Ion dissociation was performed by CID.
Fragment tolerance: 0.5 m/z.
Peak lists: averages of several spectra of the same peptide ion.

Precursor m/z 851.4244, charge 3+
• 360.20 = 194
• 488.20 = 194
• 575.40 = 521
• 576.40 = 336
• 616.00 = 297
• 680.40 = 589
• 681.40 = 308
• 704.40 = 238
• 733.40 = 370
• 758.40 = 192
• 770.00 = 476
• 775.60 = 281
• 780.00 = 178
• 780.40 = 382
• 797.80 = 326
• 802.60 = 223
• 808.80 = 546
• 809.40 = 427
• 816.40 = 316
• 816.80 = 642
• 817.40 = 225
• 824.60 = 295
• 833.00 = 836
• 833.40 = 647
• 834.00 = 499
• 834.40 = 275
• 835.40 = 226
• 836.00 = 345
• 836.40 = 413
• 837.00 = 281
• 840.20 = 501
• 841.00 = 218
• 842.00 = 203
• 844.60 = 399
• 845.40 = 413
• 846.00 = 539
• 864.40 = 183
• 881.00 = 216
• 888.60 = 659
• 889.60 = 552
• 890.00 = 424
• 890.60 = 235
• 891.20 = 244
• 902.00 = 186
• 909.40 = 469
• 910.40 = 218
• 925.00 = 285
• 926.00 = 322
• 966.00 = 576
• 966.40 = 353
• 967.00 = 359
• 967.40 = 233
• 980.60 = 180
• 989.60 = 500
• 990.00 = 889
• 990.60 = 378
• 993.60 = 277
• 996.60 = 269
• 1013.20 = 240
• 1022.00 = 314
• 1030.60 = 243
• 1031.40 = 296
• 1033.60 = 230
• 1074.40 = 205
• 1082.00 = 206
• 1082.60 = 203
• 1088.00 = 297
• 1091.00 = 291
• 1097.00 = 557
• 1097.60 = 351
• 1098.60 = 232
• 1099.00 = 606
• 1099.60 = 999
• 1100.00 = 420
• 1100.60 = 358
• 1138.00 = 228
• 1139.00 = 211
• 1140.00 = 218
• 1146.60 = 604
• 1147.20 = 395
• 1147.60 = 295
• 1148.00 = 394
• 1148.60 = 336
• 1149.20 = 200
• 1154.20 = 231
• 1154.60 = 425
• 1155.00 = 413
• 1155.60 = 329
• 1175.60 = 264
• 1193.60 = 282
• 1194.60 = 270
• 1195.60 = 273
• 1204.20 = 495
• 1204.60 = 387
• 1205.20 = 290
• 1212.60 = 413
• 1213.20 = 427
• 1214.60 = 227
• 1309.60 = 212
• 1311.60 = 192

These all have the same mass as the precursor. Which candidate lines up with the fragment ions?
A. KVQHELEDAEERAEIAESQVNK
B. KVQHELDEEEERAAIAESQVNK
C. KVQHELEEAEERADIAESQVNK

The answer is C. How many b and y ions match? 19 for A, 18 for B and 25 for C.

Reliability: near certain, 99%
Ion assignments:
360.20  y3 +VNK
488.20  y4 +Q
575.40  y5 +S
704.40  y6 +E
888.60  y8 +IA
1074.40  y10 +AD
616.00  y11++ +R
680.40  y12++ +E
780.40  y14++ +AE
909.40  y16++ +EE
966.00  y17++ +L
1030.60  y18++ +E
1099.00  y19++ +H
1212.60  y21++ +VQ
864.40  b7
993.60  b8 +E
1193.60  b10 +AE
833.00  b14++
925.00  b16++ +IA
989.60  b17++ +E
1097.00  b19++ +SQ
1146.60  b20++ +V
758.40  y7-NH3
1175.60  b10-H2O
980.60  b17-H2O++
775.60  b13++ or y7